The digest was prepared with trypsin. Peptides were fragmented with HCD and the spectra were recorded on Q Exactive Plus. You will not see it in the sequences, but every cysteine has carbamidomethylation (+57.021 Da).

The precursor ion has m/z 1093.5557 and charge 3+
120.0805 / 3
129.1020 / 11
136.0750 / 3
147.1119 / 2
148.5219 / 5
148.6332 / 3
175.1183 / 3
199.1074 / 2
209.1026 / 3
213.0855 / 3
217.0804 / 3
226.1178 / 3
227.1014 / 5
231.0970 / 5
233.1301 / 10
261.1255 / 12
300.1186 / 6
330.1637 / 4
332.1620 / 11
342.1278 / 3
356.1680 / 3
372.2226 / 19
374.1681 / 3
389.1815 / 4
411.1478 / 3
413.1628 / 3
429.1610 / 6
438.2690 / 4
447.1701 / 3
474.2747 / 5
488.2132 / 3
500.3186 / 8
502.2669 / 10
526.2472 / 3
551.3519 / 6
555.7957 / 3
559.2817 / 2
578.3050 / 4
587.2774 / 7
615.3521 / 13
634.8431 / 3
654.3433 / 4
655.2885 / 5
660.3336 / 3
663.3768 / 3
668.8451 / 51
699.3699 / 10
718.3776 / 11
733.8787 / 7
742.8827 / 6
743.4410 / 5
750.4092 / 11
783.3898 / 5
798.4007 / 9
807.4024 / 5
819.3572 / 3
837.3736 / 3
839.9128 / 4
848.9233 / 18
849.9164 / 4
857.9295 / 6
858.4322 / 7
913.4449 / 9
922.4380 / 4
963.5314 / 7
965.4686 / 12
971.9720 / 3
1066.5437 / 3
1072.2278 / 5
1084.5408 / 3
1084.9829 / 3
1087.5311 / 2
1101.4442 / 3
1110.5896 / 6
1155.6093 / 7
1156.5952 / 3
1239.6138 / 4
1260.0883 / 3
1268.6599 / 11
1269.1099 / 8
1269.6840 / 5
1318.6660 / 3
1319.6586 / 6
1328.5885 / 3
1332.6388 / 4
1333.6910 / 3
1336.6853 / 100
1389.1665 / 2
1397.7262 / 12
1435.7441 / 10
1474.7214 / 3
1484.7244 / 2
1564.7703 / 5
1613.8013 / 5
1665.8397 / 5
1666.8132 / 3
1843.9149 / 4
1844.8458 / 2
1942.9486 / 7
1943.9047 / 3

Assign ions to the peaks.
[(147.1119, "y1"), (372.2226, "y3"), (500.3186, "y4"), (663.3768, "y5"), (750.4092, "y6"), (963.5314, "y8"), (1110.5896, "y9"), (555.7957, "y9^2"), (1239.6138, "y10"), (1336.6853, "y11"), (668.8451, "y11^2"), (1435.7441, "y12"), (718.3776, "y12^2"), (1564.7703, "y13"), (1665.8397, "y14"), (1332.6388, "y23^2"), (1389.1665, "y24^2"), (261.1255, "b2"), (332.1620, "b3"), (389.1815, "b4"), (502.2669, "b5"), (615.3521, "b6"), (743.4410, "b7"), (1155.6093, "b11"), (578.3050, "b11^2"), (634.8431, "b12^2"), (1397.7262, "b13"), (699.3699, "b13^2"), (742.8827, "b14^2"), (1613.8013, "b15"), (807.4024, "b15^2"), (857.9295, "b16^2"), (1843.9149, "b17"), (922.4380, "b17^2"), (1942.9486, "b18"), (971.9720, "b18^2"), (129.1020, "y1-H2O"), (1318.6660, "y11-H2O"), (1319.6586, "y11-NH3"), (660.3336, "y11-NH3^2"), (1260.0883, "y22-NH3^2"), (438.2690, "b5-CH4SO"), (551.3519, "b6-CH4SO"), (1066.5437, "b10-H2O"), (733.8787, "b14-H2O^2"), (798.4007, "b15-H2O^2"), (848.9233, "b16-H2O^2"), (913.4449, "b17-H2O^2"), (233.1301, "a2"), (474.2747, "a5"), (1087.5311, "precursor-H2O^3"), (199.1074, "int PE-CO"), (213.0855, "int PD"), (217.0804, "int ES"), (226.1178, "int PQ"), (227.1014, "int PE"), (231.0970, "int ET"), (330.1637, "int LES"), (342.1278, "int PDE"), (374.1681, "int PEF"), (413.1628, "int PDEA"), (447.1701, "int ESET"), (488.2132, "int PEFN"), (526.2472, "int PDEAL"), (587.2774, "int PEFNV"), (655.2885, "int PDEALE"), (120.0805, "Imm-F"), (136.0750, "Imm-Y"), (858.4322, "b16^2 iso1")]

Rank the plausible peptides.
M[Oxidation]LAGLLKPDEALESETEVPEFNVSYKPQK - very strong, 99%

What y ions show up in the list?
y1, y3, y4, y5, y6, y8, y9, y10, y11, y12, y13, y14, y23 and y24.

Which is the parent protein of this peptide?
ABC transporter E family member 2 (AXG93_242s1020, A0A176VNR2), residues 393 to 421.